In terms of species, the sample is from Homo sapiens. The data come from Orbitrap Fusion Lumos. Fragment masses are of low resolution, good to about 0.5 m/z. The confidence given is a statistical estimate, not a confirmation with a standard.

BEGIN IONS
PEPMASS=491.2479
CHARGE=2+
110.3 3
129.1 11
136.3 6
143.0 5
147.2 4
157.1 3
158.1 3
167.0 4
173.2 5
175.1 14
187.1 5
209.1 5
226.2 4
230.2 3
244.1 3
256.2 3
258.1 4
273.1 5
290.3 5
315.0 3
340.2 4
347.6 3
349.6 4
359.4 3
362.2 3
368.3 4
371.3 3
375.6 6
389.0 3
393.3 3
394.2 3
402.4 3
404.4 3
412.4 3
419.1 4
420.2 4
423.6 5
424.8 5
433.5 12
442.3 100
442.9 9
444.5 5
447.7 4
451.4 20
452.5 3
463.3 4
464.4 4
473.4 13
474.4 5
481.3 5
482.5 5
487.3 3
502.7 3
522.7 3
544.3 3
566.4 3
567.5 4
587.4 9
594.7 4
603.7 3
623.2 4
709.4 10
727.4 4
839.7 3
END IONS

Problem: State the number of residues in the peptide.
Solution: A total of 8 residues.

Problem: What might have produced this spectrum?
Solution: RGT[Phospho]LVAER
Estimated probability: 99%

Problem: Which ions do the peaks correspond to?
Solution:
442.3,prec-H3PO4^2
175.1,y1
129.1,a1
709.4,b7-H3PO4
587.4,y5
727.4,y7-H3PO4

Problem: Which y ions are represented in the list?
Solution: y1 and y5.

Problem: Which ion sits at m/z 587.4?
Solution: The peak at m/z 587.4 is the ion y5, which here means the last 5 residues (LVAER), charge 1+.

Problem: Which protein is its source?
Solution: Coronin-1B (CORO1B, Q9BR76), residues 207 to 214.